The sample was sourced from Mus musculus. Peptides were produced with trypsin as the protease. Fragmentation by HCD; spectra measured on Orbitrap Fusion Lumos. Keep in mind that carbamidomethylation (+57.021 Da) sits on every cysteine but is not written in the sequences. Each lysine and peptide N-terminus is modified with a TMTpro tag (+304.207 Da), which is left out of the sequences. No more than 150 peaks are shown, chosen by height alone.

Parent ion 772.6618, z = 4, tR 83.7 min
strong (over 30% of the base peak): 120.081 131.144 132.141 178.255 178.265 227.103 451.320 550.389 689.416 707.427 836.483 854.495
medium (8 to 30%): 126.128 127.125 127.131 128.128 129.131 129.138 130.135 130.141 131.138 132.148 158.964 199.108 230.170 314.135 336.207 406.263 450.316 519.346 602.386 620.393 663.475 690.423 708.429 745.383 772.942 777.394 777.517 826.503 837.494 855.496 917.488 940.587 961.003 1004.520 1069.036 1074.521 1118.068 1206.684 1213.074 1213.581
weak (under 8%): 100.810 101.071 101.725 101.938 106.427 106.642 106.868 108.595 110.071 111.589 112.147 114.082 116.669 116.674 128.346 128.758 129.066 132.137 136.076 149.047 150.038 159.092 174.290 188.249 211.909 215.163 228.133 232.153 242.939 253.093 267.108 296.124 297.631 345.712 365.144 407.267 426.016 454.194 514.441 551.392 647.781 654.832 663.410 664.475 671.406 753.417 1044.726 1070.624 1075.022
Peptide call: TLTSFPESSAEQALDHEYNLVK
Reliability: 99%
Cleavages seen: 16 of 21; Protein's organism: Mus musculus; Observed mass: 3086.618 Da; Order taken from the database: A10-Q12, A13-D15, H16-E17
Matched peaks: 451.32 y1, 854.50 b5, 707.43 b4, 120.08 imm(F), 689.42 b4-H2O, 550.39 y2, 132.14 reporter ion, 131.14 reporter ion, 227.10 int PE, 836.48 b5-H2O, 131.14 reporter ion, 126.13 reporter ion, 620.39 b3, 199.11 int PE-CO, 127.13 reporter ion, 406.26 b1, 855.50 b5 iso1, 1004.52 y15++, 1213.58 b19++ iso1, 132.15 reporter ion, 127.13 reporter ion, 129.14 reporter ion, 128.13 reporter ion, 826.50 a5, 519.35 b2, 129.13 reporter ion, 1213.07 b19++, 961.00 y14++, 130.14 reporter ion, 314.14 int PES, 663.48 y3, 130.14 reporter ion, 777.52 y4, 708.43 b4 iso1, 940.59 y5, 690.42 b4-H2O iso1, 745.38 y17+++, 1074.52 b17++, 917.49 y13++, 602.39 b3-H2O, 1069.04 y16++, 837.49 b5-H2O iso1, 1206.68 y7, 551.39 y2 iso1, 296.12 int PES-H2O, 110.07 imm(H), 1075.02 b17++ iso1, 664.48 y3 iso1, 253.09 int DH, 267.11 int HE, 753.42 y10++, 136.08 imm(Y), 407.27 b1 iso1, 228.13 int NL, 101.07 imm(Q), 132.14 reporter ion